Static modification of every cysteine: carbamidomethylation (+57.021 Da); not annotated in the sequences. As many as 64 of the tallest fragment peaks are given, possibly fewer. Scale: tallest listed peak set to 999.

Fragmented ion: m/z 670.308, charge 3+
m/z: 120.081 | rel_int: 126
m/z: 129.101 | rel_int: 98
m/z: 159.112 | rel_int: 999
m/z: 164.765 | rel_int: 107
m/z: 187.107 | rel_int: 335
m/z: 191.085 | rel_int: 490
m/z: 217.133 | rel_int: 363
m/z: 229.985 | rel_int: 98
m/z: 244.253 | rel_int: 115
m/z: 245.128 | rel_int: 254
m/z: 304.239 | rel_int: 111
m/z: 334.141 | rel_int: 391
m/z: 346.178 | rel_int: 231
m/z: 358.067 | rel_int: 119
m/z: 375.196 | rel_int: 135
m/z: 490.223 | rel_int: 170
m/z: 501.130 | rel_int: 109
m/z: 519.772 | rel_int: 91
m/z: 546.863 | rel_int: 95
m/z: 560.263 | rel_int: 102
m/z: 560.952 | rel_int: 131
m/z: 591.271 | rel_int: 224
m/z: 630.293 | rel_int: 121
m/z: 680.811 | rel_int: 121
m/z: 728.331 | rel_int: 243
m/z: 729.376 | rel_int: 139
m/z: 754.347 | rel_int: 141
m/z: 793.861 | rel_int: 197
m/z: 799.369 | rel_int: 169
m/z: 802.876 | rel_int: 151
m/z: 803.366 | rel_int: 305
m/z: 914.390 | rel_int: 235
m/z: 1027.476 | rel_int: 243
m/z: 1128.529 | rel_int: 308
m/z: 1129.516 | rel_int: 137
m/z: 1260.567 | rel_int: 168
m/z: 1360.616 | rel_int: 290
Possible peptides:
  SVM[Oxidation]APFTMTIDAHTN[Deamidated]GNGK	95%
Chemical formula: C84H133N23O30S2
Share of listed intensity explained: 71%
From protein: Apolipoprotein B-100 (APOB, P04114)
Location: 1898-1916
Neutral mass: 2007.902 Da
Residues the ladder does not order: S1-V2, G16-K19
Fragment ions: 159.112 [a2], 334.141 [b3], 217.133 [int PF-CO], 187.107 [b2], 1128.529 [y11], 1360.616 [y13], 245.128 [int PF], 1027.476 [y10], 728.331 [y7], 914.390 [y9], 346.178 [int PFT], 591.271 [y6], 793.861 [y15-H2O^2], 490.223 [y5], 799.369 [y8], 802.876 [y15^2], 754.347 [y14^2], 375.196 [y4], 120.081 [immonium F], 630.293 [y12^2], 680.811 [y13^2], 129.101 [y1-H2O]

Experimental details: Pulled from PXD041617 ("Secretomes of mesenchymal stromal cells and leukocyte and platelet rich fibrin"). Sample organism: Homo sapiens. Sample details: material: L-PRF conditioned medium; extract: conditioned medium, 3 kDa ultrafiltration. Digest: trypsin. MS instrument: LTQ Orbitrap Elite | fragmentation: HCD.